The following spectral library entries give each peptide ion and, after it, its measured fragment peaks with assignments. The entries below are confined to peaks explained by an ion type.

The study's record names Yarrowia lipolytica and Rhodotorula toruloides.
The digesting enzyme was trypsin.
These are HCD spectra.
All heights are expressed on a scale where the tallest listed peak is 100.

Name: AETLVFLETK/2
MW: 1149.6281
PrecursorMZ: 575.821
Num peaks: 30
120.081 3 imm F
129.102 3 y_1-H2O
147.113 5 y_1
173.092 53 a_2
187.144 23 int. TL-CO
197.129 6 int. TL-H2O
201.087 57 b_2
215.139 16 int. TL
230.150 3 y_2-H2O
248.161 21 y_2
284.124 19 b_3-H2O
302.135 32 b_3
314.208 6 int. TLV
359.193 10 y_3-H2O
377.204 12 y_3
397.209 13 b_4-H2O
415.219 7 b_4
461.276 3 int. TLVF
466.777 10 y_8-H2O(2+)
475.783 3 y_8(2+)
490.288 20 y_4
496.278 5 b_5-H2O
514.287 4 b_5
566.816 21 parent-H2O(2+)
637.356 76 y_5
736.424 100 y_6
849.508 43 y_7
932.543 4 y_8-H2O
950.554 90 y_8
1061.587 4 y_9-H2O
Confidence in the match: secure, 99%

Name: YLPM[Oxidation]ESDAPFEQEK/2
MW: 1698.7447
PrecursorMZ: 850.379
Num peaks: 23
129.101 2 y_1-H2O
136.075 5 imm Y
147.113 3 y_1
245.095 9 int. PM[Oxidation]
249.159 6 a_2
276.153 2 y_2
277.152 2 b_2
374.138 4 int. PM[Oxidation]E
404.216 2 y_3
461.168 2 int. PM[Oxidation]ES
576.200 5 int. PM[Oxidation]ESD
680.308 14 y_12-CH4SO(2+)
703.302 4 y_12-H2O(2+)
712.306 100 y_12(2+)
777.376 13 y_6
848.415 8 y_7
963.439 4 y_8
1050.471 10 y_9
1179.521 10 y_10
1262.549 2 y_11-CH4SO
1326.543 3 y_11
1359.595 3 y_12-CH4SO
1423.609 8 y_12
Confidence in the match: secure, 99%

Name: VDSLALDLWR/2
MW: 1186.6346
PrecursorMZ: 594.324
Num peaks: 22
173.127 11 int. SL-CO
175.117 7 y_1
187.106 16 a_2
201.122 8 int. SL
215.101 28 b_2
272.159 4 int. SLA
284.122 17 b_3-H2O
302.133 20 b_3
361.195 6 y_2
387.185 9 int. DSLA
397.206 6 b_4-H2O
458.263 3 a_5
474.281 15 y_3
478.272 4 y_8-H2O(2+)
486.253 3 b_5
585.316 6 parent-H2O(2+)
589.308 29 y_4
702.392 50 y_5
773.429 100 y_6
886.513 17 y_7
973.545 50 y_8
1088.575 26 y_9
Confidence in the match: secure, 99%

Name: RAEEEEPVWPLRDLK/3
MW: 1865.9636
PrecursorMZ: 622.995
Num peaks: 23
129.101 12 y_1-H2O
130.085 5 y_1-NH3
147.112 12 y_1
159.091 57 imm W
260.196 32 y_2
371.234 15 y_6(2+)
421.187 7 b_7(2+)
464.273 18 y_7(2+)
482.273 7 int. PLRD
562.333 19 y_9(2+)
563.762 6 b_9(2+)
615.275 13 b_5
617.318 6 parent-NH3(3+)
716.326 7 a_6
741.462 89 y_6
744.317 82 b_6
804.395 100 b_13(2+)
860.937 7 b_14(2+)
912.442 14 a_8
927.541 46 y_7
940.437 76 b_8
1123.675 5 y_9
1126.508 10 b_9
Confidence in the match: secure, 99%